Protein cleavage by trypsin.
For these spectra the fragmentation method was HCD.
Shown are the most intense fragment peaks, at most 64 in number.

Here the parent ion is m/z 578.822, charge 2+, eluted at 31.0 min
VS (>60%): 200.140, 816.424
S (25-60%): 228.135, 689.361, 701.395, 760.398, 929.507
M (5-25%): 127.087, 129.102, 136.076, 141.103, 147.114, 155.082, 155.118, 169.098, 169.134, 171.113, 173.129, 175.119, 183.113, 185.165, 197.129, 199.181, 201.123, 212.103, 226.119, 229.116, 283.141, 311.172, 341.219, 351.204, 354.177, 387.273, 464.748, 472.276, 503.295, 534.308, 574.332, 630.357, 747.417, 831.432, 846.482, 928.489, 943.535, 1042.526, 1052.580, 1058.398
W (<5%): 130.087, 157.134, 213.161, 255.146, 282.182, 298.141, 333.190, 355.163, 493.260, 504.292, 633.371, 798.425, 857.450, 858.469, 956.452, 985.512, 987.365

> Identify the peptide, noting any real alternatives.
- NLIDAGADVLR (prob. 0.99)

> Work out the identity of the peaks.
175.119 → y1
200.140 → a2
228.135 → b2
341.219 → b3
351.204 → y7²⁺
387.273 → y3
630.357 → y6
701.395 → y7
816.424 → y8
929.507 → y9
Likely interfering peptide: LVPVNVYVPR [z=2] - b2 213.161, y4 534.308, y5 633.371, y6 747.417, y7 846.482, y8 943.535